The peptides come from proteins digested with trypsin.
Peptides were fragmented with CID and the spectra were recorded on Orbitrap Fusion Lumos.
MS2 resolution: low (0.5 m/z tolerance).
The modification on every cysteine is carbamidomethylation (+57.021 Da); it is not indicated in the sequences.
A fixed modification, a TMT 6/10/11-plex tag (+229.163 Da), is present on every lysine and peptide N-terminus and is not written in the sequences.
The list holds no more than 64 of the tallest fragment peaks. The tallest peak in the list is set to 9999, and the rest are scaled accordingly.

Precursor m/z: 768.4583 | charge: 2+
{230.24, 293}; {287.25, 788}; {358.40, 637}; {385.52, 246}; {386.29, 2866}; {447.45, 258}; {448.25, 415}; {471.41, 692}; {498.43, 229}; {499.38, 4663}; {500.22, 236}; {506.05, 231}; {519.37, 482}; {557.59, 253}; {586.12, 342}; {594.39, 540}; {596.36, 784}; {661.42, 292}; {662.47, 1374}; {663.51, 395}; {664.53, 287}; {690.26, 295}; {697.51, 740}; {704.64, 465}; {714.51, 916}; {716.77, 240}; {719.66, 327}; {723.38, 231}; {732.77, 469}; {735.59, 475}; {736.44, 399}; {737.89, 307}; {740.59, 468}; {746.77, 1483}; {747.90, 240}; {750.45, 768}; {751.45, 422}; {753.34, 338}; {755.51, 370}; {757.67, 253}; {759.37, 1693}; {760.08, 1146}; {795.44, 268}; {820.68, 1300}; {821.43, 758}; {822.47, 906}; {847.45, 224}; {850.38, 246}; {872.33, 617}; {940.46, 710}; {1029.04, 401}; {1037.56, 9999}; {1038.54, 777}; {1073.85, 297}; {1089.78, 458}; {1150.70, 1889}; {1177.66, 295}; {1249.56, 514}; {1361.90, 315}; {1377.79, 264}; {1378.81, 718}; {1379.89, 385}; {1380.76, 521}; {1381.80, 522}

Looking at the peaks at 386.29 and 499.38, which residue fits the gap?
They sit 113.09 apart, and that matches leucine or isoleucine (L/I) (residue mass 113.08).

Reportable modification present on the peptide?
No, there is none to report.

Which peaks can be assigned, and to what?
b(1) = 287.25, b(2) = 386.29, a(3) = 471.41, b(3) = 499.38, b(3) M+1 = 500.22, y(10)++ = 519.37, b(4) = 596.36, y(7)-NH3 = 697.51, y(7) = 714.51, precursor-H2O++ = 759.37, b(6) = 822.47, y(9) = 940.46, y(10) = 1037.56, y(10) M+1 = 1038.54, y(11) = 1150.70, b(12) = 1361.90

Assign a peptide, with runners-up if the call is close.
GVIPPEVGNVAVR
Confidence in the match: 99%